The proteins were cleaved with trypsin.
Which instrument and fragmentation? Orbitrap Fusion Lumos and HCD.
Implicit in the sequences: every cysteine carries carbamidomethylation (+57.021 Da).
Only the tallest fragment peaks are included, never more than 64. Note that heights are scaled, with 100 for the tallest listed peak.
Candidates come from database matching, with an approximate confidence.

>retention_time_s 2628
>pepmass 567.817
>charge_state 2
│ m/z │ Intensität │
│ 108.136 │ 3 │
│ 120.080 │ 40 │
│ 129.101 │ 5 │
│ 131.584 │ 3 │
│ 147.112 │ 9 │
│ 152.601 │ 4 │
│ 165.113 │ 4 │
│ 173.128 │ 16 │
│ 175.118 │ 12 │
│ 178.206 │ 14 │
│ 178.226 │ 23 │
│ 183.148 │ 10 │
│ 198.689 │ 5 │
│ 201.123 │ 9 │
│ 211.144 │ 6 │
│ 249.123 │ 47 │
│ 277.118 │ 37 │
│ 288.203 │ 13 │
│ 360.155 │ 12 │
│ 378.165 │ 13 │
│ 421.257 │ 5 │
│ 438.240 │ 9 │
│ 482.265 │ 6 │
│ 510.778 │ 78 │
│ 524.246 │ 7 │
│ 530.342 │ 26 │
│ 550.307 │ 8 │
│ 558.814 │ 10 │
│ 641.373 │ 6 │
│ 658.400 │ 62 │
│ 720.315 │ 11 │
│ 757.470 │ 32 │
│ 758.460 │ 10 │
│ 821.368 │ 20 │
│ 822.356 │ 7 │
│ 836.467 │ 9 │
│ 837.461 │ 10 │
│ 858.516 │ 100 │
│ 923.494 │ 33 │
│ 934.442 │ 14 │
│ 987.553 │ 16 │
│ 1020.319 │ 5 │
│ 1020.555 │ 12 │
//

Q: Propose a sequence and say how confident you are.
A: FETVQK[GG]LR
Confidence in the match: 0.99

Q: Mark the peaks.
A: Imm-F = 120.080, internal-TV-CO = 173.128, y1+ = 175.118, internal-TV = 201.123, a2+ = 249.123, b2+ = 277.118, y2+ = 288.203, b3-H2O+ = 360.155, b3+ = 378.165, y3+ = 530.342, prec-H2O++ = 558.814, y4-NH3+ = 641.373, y4+ = 658.400, y5+ = 757.470, y6+ = 858.516, y7+ = 987.553

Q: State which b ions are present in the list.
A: b2 and b3.

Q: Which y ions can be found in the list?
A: y1, y2, y3, y4, y5, y6 and y7.

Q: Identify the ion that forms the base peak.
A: The ion at m/z 858.516 is y6+, corresponding to the last 6 residues (TVQKLR), charge 1+.

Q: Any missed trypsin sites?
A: No missed sites.